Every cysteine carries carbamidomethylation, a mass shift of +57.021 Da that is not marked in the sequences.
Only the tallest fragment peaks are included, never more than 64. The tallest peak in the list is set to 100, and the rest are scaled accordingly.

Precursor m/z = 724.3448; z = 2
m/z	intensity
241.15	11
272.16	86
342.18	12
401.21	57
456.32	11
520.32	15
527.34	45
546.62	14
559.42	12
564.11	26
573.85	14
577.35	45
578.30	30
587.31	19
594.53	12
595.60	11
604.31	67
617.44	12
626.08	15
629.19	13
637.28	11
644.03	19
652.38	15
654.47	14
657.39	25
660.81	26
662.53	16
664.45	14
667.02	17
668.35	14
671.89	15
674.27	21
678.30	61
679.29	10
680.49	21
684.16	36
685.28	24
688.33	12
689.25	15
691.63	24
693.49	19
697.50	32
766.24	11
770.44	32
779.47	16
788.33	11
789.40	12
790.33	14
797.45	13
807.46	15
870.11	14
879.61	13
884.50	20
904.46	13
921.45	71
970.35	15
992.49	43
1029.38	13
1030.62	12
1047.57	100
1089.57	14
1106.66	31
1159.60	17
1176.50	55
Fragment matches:
ion	m/z
b2	241.15
y2	272.16
b3	342.18
y3	401.21
b4	456.32
b5	527.34
y10++	604.31
y11++	660.81
y5	678.30
y5 13C	679.29
b7	770.44
y6-H2O	789.40
y6-NH3	790.33
y6	807.46
b8	884.50
y7-NH3	904.46
y7	921.45
y8	992.49
b9	1047.57
y9	1106.66
b10-NH3	1159.60
b10	1176.50
Suggested sequence: [Formyl]-VITNANENYEPR
Posterior probability: 0.90
Modifications: formylation on the N-terminus | Chemical formula: C61H94N18O23 | Explained intensity: 52% | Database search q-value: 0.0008 | Stretches of unproven order: P11-R12

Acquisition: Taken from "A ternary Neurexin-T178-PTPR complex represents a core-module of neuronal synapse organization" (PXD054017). Organisms in this study: Mus musculus and Rattus norvegicus. Conditions of this sample: material: brain membrane fraction; treatment: affinity purification with anti-GBRA1; method: Orbitrap Elite, CID top10. The protein sample was treated with trypsin for digestion. Low-resolution MS/MS; allow 0.5 m/z on fragment masses.